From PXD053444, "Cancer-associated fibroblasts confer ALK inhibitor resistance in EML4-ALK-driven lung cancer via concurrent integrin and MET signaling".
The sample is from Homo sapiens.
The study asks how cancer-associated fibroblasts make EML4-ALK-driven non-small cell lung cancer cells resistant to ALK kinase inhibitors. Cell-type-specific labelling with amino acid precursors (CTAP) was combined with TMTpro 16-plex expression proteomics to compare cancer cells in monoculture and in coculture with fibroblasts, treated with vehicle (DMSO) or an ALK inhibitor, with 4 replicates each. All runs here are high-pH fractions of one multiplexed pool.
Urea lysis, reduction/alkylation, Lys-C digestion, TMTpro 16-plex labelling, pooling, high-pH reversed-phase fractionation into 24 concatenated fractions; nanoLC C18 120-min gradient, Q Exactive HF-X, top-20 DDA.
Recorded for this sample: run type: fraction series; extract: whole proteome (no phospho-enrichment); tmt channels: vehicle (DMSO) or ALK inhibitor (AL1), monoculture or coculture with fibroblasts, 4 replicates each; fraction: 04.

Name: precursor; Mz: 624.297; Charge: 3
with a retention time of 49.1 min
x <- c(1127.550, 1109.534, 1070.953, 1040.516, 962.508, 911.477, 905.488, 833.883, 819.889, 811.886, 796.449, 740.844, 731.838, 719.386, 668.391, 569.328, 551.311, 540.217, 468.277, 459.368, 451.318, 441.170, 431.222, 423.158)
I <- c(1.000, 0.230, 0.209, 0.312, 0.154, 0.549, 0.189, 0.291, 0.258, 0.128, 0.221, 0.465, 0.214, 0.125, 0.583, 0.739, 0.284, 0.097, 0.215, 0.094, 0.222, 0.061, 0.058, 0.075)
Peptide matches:
1. [TMTpro]-YTVQDESHSEWVS (confidence 0.99)
PTMs: a TMTpro tag on the N-terminus
Molecular formula: C76[13C]7H120N18[15N]2O29
Monoisotopic mass: 1869.8706 Da
Bond coverage: 9 of 12
Precursor neutral mass: 1869.869 Da
Specificity: one end was not made by the enzyme
Order not shown by the fragments: H8-E10, V12-S13
Matched peaks: 441.170 is int. ESHS; 468.277 is b(1); 540.217 is int. HSEW; 551.311 is b(2)-H2O; 569.328 is b(2); 668.391 is b(3); 731.838 is b(10)-H2O^2+; 740.844 is b(10)^2+; 796.449 is b(4); 833.883 is b(11)^2+; 911.477 is b(5); 1040.516 is b(6); 1109.534 is b(7)-H2O; 1127.550 is b(7)